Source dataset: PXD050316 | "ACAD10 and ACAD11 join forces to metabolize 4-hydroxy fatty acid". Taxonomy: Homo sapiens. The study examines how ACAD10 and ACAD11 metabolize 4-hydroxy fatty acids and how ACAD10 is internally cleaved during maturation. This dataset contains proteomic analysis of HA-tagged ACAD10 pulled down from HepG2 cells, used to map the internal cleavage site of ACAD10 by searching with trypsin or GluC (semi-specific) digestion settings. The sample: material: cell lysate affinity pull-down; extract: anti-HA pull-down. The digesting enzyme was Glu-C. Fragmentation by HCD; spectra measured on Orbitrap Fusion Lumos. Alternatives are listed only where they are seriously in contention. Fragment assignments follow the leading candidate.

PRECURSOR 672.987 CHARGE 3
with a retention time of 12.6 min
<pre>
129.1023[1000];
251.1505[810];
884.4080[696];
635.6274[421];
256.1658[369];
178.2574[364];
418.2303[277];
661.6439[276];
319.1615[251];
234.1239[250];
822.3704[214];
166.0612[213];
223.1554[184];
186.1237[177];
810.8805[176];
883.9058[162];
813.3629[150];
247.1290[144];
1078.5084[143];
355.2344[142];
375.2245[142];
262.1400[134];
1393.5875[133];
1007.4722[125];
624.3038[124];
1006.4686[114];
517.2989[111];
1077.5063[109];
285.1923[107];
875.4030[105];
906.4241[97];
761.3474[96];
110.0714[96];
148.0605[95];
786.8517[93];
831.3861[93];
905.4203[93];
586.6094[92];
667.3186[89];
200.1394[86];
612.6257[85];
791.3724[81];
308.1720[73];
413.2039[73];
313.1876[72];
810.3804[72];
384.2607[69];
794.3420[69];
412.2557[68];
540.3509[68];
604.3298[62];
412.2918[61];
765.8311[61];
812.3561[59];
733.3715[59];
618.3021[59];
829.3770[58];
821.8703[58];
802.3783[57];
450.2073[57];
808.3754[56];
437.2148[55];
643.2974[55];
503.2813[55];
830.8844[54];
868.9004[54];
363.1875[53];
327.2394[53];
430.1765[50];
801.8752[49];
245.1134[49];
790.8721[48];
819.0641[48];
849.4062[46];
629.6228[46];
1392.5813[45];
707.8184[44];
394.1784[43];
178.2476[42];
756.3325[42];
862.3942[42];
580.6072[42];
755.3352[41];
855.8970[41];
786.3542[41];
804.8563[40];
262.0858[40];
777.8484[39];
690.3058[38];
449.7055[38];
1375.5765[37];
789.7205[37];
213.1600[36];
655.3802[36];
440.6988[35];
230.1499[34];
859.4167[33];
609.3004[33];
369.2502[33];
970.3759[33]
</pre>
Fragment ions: 148.0605: y1+ | 247.1290: y2+ | 375.2245: y3+ | 503.2813: y5+ | 604.3298: y6+ | 733.3715: y7+ | 905.4203: y9+ | 1006.4686: y10+ | 1077.5063: y11+ | 790.8721: y17++ | 883.9058: y19++ | 251.1505: b2+ | 308.1720: b3+ | 437.2148: b4+ | 755.3352: b8+ | 812.3561: b9+ | 786.3542: b17++ | 821.8703: b18++ | 794.3420: b9-H2O+ | 813.3629: b18-NH3++ | 223.1554: a2+ | 667.3186: precursor-NH3+++ | 110.0714: imm. H | 791.3724: y17++ isotope | 906.4241: y9+ isotope | 1007.4722: y10+ isotope | 1078.5084: y11+ isotope
Likeliest peptide: LHGEGSSSGKATGDETGAKVE
P(correct): 99%
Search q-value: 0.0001
Protein: Small ribosomal subunit protein eS1 (RPS3A, P61247)
Residues: 231-251
Taxon: Homo sapiens